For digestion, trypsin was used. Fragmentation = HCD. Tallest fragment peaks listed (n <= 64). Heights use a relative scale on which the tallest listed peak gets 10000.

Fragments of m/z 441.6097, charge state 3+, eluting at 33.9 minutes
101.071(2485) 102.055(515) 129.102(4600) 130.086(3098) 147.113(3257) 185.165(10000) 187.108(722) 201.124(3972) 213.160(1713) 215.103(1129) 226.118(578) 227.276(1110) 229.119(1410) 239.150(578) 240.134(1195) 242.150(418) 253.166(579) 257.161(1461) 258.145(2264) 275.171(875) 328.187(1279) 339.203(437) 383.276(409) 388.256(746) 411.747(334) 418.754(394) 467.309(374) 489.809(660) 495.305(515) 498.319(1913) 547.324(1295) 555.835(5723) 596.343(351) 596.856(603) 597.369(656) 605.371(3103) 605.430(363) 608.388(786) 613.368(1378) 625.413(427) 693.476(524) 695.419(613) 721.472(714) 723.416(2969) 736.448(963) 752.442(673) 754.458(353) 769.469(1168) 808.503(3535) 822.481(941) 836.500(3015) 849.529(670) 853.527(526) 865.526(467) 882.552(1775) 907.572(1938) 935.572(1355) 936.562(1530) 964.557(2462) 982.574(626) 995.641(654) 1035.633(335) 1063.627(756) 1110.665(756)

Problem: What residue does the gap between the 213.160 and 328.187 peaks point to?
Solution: Observed difference: 115.027. Matching residue: aspartate (D). Residue mass: 115.027.

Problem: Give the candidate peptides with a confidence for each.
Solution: IVDLLRPQLQK
Chance of being right: 0.99
Competing matches: none in contention

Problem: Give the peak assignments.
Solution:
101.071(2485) [imm(Q)] 102.055(515) [unknown] 129.102(4600) [y1-H2O] 130.086(3098) [y1-NH3] 147.113(3257) [y1] 185.165(10000) [a2] 187.108(722) [VD-CO internal] 201.124(3972) [DL-CO internal] 213.160(1713) [b2] 215.103(1129) [VD internal] 226.118(578) [PQ internal] 227.276(1110) [unknown] 229.119(1410) [DL internal] 239.150(578) [unknown] 240.134(1195) [unknown] 242.150(418) [QL internal] 253.166(579) [unknown] 257.161(1461) [y2-H2O] 258.145(2264) [y2-NH3] 275.171(875) [y2] 328.187(1279) [b3] 339.203(437) [PQL internal] 383.276(409) [LLR internal] 388.256(746) [y3] 411.747(334) [unknown] 418.754(394) [unknown] 467.309(374) [unknown] 489.809(660) [y8-NH3 2+] 495.305(515) [LRPQ internal] 498.319(1913) [y8 2+] 547.324(1295) [y9-NH3 2+] 555.835(5723) [y9 2+] 596.343(351) [y5-NH3] 596.856(603) [y10-NH3 2+] 597.369(656) [unknown] 605.371(3103) [y10 2+] 605.430(363) [unknown] 608.388(786) [unknown] 613.368(1378) [y5] 625.413(427) [unknown] 693.476(524) [unknown] 695.419(613) [unknown] 721.472(714) [unknown] 723.416(2969) [unknown] 736.448(963) [unknown] 752.442(673) [y6-NH3] 754.458(353) [unknown] 769.469(1168) [y6] 808.503(3535) [unknown] 822.481(941) [unknown] 836.500(3015) [unknown] 849.529(670) [unknown] 853.527(526) [unknown] 865.526(467) [y7-NH3] 882.552(1775) [y7] 907.572(1938) [a8] 935.572(1355) [b8] 936.562(1530) [unknown] 964.557(2462) [unknown] 982.574(626) [unknown] 995.641(654) [y8] 1035.633(335) [unknown] 1063.627(756) [unknown] 1110.665(756) [y9]

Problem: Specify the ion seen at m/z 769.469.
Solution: m/z 769.469 is identified as y6, representing the last 6 residues (RPQLQK), charge 1+.